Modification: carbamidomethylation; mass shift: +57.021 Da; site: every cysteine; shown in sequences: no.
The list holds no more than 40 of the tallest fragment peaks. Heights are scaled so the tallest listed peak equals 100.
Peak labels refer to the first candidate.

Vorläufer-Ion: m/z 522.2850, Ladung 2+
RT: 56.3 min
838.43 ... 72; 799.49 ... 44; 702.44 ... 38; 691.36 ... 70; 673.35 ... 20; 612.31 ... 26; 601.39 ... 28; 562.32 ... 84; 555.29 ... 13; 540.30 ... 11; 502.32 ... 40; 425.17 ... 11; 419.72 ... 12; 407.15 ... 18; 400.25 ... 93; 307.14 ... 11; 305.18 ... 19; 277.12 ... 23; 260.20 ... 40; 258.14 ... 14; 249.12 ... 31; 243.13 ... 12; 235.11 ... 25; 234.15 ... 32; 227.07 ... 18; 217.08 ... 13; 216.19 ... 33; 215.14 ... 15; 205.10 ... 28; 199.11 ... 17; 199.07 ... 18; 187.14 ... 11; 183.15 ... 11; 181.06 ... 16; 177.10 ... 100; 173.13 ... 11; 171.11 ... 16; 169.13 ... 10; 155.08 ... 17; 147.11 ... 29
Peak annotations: 147.11 y1 +K, 260.20 y2 +L, 502.32 y4 +LE, 601.39 y5 +V, 702.44 y6 +T, 799.49 y7 +P, 400.25 y7(2+), 227.07 b2-H2O, 425.17 b4-H2O, 217.08 a2
Candidate: EDPTVLELK, confident, 99%
Chemical formula: C46H78N10O17 | Calculated monoisotopic mass: 1042.5546 Da | Precursor mass error: +0.8 ppm | Bonds covered: 6 of 8 | Protein match: Paraoxonase (PON1, Q2KIW1) | Residues: 93-101 | Order not shown by the fragments: E1-D2, L6-E7
Another precursor seems to contribute: GFFEGSIASK, 2+, precursor 521.76. Ions: 205.10 b2, 234.15 y2, 305.18 y3, 562.32 y6, 691.36 y7, 838.43 y8

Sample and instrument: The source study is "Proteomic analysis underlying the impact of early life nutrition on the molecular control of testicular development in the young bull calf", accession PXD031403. Sample: Bos taurus. Sample details: material: testes parenchyma. The protein sample was treated with trypsin for digestion. The instrument in this experiment was Q Exactive; ions were fragmented by HCD.